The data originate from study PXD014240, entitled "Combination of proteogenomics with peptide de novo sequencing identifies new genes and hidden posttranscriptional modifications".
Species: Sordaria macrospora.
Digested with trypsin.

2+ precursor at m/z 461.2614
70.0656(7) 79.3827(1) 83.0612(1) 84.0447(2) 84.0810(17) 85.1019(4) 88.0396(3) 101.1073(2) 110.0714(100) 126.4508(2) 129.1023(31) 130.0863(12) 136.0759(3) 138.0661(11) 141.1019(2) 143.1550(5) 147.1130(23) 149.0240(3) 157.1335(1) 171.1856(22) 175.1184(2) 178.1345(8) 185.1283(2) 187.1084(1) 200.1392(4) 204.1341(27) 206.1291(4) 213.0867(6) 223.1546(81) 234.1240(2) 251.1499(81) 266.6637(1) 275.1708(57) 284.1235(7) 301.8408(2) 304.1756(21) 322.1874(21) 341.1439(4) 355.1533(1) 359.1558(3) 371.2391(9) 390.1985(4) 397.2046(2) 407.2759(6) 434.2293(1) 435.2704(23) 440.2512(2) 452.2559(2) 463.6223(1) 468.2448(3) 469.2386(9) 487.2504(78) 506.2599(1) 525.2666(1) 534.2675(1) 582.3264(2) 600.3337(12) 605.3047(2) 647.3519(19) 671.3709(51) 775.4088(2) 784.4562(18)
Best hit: HLALPDAGK
Confidence: very strong
Molecular formula: C41H68N12O12
Theoretical neutral mass: 920.5080 Da
Precursor error: +0.3 ppm
Matched intensity: 88%
Bonds covered: 8 of 8
From protein: Uncharacterized protein (SMACR_06222, A0A8S8ZSP8)
Protein positions: 146-154
Observed mass: 920.508 Da
Assigned peaks: immonium H at 110.0714, a2 at 223.1546, b2 at 251.1499, y5 at 487.2504, y3 at 275.1708, y7 at 671.3709, y1-H2O at 129.1023, y2 at 204.1341, y1 at 147.1130, b4 at 435.2704, b3-H2O at 304.1756, b3 at 322.1874, b6 at 647.3519, y8 at 784.4562, immonium K-NH3 at 84.0810, y1-NH3 at 130.0863, y6 at 600.3337, y5-H2O at 469.2386, int(PDA) at 284.1235, immonium P at 70.0656, a4 at 407.2759, int(PD) at 213.0867, int(PDAG) at 341.1439, y4 at 390.1985, immonium D at 88.0396, int(LA) at 185.1283, immonium K at 101.1073, parent-H2O++ at 452.2559, b8 at 775.4088, int(ALPD) at 397.2046, y6-H2O at 582.3264, int(LA-CO) at 157.1335, y2-NH3 at 187.1084, b5++ at 266.6637